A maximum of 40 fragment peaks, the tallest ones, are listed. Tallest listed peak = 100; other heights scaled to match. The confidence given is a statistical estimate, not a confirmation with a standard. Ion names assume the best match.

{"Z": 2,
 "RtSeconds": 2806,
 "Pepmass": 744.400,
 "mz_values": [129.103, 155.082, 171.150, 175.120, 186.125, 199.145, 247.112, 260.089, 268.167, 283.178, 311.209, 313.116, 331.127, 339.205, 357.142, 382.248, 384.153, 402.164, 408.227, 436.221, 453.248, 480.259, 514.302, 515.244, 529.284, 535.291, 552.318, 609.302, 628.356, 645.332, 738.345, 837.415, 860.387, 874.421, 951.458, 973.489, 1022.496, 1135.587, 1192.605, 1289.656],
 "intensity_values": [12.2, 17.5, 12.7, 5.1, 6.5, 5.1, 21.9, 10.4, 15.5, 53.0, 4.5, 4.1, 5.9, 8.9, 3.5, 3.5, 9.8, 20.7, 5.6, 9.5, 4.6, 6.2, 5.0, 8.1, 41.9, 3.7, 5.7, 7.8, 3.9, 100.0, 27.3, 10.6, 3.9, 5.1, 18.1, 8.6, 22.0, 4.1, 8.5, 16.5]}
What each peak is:
175.120,y1 +R
480.259,y4 +YAA
609.302,y5 +E
738.345,y6 +E
837.415,y7 +V
951.458,y8 +N
1022.496,y9 +A
1135.587,y10 +L
1192.605,y11 +G
1289.656,y12 +P
645.332,y12++
199.145,b2 +VV
171.150,a2
155.082,PG internal
268.167,PGL internal
339.205,PGLA internal
453.248,PGLAN internal
552.318,PGLANV internal
Call: VVPGLANVEEYAAR
Est. probability: 99%
PTMs: none
Monoisotopic mass: 1486.7780 Da
Explained intensity: 54%
Backbone bonds with an ion: 10 of 13
Species: Homo sapiens
Neutral mass: 1486.785 Da
Residues whose order the peaks leave open: Y11-A13

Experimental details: Origin (species): Homo sapiens. Precursors were fragmented using HCD.